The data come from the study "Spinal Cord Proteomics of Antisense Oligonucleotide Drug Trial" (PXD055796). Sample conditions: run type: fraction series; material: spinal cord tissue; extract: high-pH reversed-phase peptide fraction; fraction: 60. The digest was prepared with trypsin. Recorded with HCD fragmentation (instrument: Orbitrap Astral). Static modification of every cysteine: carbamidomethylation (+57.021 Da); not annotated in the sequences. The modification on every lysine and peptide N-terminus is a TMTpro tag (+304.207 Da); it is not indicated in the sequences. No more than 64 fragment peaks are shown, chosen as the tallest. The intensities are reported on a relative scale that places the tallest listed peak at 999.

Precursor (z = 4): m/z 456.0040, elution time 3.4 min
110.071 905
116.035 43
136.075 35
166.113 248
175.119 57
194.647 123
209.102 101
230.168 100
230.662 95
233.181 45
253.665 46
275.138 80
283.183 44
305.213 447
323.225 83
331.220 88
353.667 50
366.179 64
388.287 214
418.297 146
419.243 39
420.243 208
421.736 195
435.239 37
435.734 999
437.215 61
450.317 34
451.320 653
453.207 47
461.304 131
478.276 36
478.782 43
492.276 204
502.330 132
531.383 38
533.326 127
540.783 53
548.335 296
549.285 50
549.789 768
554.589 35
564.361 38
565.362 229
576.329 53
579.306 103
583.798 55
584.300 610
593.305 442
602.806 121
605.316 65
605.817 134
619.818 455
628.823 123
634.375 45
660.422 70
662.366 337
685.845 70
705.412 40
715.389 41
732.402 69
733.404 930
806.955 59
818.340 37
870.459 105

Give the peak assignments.
y1 (451.320), y2 (565.362), y2^2 (283.183), b1 (420.243), b2 (533.326), b3 (662.366), b4 (733.404), b5 (870.459), b5^2 (435.734), b6^2 (492.276), b7^2 (549.789), b8^2 (593.305), b9^2 (628.823), b10^2 (685.845), y2-17 (548.335), y4-18 (705.412), b4-18 (715.389), b7-18^2 (540.783), b8-18^2 (584.300), b9-18^2 (619.818), a3 (634.375), int. AH (209.102), int. HID (366.179), int. AHID (437.215), int. HIDS (453.207), immonium H (110.071), cleaved tag (305.213)

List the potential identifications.
DLEAHIDSANK
Probability: 99%
Other contenders: none found